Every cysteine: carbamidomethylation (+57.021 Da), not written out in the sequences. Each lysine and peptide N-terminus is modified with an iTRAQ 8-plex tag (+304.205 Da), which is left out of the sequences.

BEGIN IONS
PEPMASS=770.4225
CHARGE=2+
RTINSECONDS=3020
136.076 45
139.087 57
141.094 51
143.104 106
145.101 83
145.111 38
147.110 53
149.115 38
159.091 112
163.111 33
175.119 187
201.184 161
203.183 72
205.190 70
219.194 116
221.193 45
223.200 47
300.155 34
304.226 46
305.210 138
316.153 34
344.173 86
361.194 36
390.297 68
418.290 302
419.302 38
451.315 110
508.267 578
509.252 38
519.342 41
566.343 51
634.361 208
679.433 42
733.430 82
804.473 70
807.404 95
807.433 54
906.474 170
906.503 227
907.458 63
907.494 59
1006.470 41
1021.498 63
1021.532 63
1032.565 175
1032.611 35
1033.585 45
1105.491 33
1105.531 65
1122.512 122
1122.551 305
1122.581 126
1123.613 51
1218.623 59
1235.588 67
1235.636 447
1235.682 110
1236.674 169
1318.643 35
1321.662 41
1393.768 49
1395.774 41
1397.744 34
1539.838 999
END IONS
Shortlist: {"ITDVALDFWR": "very strong"}
Mods: only the fixed ones
Molecular formula: C65[13C]7H110N17[15N]O19
Explained intensity: 53%
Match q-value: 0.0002
Source protein: Torsin (TOR1A, A0ABI7Y554)
Residues: 214-223
Peak annotations:
ion	m/z
y1	175.119
y2	361.194
y3	508.267
y6	807.404
y7	906.474
y8	1021.498
y9	1122.551
b1	418.290
b2	519.342
b3	634.361
b4	733.430
b5	804.473
b7	1032.565
y2-NH3	344.173
y9-NH3	1105.531
a1	390.297
parent	1539.838
internal ALD	300.155
immonium W	159.091
intact tag	305.210

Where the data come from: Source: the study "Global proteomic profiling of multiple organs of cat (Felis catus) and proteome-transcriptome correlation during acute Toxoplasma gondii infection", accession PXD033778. Taxon: Felis catus. Recorded for this sample: time: 7 days post-infection. Digestion enzyme: trypsin. Spectrometer: TripleTOF 5600.